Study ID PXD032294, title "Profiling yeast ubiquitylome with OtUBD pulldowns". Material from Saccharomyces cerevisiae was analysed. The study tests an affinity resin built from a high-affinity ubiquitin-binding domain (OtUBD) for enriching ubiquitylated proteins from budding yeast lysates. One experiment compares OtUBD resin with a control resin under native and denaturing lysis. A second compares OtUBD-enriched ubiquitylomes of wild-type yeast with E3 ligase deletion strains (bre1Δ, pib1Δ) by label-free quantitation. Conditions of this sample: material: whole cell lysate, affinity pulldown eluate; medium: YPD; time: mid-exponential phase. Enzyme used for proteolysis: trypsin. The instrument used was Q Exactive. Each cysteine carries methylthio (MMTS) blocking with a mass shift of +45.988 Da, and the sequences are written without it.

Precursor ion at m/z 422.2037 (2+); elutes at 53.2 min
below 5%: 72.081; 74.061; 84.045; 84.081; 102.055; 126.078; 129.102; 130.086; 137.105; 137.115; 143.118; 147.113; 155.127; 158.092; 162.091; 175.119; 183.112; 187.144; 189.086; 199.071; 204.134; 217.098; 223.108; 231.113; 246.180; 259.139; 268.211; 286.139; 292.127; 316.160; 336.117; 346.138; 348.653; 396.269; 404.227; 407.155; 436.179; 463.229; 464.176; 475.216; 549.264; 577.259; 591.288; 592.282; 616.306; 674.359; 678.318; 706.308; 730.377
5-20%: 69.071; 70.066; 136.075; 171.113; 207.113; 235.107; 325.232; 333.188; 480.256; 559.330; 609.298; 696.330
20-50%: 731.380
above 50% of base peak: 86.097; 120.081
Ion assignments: T immonium 74.061 | E-H2O immonium 84.045 | E immonium 102.055 | F immonium 120.081 | y1-NH3 158.092 | y1 175.119 | a2 207.113 | b2-H2O 217.098 | b2 235.107 | y2-NH3 259.139 | y3-NH3 316.160 | y3 333.188 | b3-H2O 346.138 | y4-NH3 463.229 | y4 480.256 | y5-H2O 591.288 | y5 609.298 | y6-H2O 678.318 | y6 696.330
ID: FSEFGTR
Chance of being right: 99%
Chemical formula: C38H54N10O12 | Monoisotopic mass: 842.3923 Da | Error: +0.7 ppm | Source protein: Nicotinate phosphoribosyltransferase (NPT1, P39683) | Protein positions: 174-180 | Organism: Saccharomyces cerevisiae | Residues whose order the peaks leave open: G5-T6